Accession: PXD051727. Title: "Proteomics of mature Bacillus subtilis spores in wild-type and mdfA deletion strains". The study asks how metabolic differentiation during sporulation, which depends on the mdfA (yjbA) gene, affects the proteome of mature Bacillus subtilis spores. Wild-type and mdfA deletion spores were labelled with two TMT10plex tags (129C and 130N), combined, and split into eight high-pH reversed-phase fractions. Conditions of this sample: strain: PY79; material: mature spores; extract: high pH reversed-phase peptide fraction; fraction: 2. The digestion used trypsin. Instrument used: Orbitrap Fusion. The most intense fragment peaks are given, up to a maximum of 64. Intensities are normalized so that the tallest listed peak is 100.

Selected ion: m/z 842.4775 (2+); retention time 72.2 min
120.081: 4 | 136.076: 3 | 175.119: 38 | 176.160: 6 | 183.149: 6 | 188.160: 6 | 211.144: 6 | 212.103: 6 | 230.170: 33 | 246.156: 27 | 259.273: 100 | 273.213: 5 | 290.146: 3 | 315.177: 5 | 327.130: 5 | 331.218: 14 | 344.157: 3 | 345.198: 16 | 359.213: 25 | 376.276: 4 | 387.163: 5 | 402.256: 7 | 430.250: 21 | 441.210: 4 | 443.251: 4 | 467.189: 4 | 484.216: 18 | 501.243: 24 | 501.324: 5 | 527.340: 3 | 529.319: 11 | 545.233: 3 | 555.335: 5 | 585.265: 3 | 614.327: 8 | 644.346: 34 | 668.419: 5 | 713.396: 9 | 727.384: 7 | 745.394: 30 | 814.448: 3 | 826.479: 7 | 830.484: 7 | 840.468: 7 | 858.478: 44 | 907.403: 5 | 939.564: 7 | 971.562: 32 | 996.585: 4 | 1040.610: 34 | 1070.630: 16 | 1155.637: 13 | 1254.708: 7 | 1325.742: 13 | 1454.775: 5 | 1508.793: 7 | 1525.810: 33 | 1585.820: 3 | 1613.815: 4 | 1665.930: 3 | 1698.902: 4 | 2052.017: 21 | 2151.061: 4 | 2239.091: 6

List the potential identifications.
1. [TMT6plex]-EAVDTLIVIPNDR (secure)

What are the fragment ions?
175.119 y1
290.146 y2
501.243 y4
614.327 y5
713.396 y6
826.479 y7
939.564 y8
1040.610 y9
1155.637 y10
1254.708 y11
1325.742 y12
359.213 b1
430.250 b2
529.319 b3
644.346 b4
745.394 b5
858.478 b6
971.562 b7
1070.630 b8
387.163 y3-NH3
484.216 y4-NH3
727.384 b5-H2O
840.468 b6-H2O
331.218 a1
402.256 a2
501.324 a3
830.484 a6
183.149 int IP-CO
211.144 int IP
212.103 int PN
327.130 int PND
443.251 int DTLI
230.170 tag ion

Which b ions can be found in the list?
b1, b2, b3, b4, b5, b6, b7 and b8.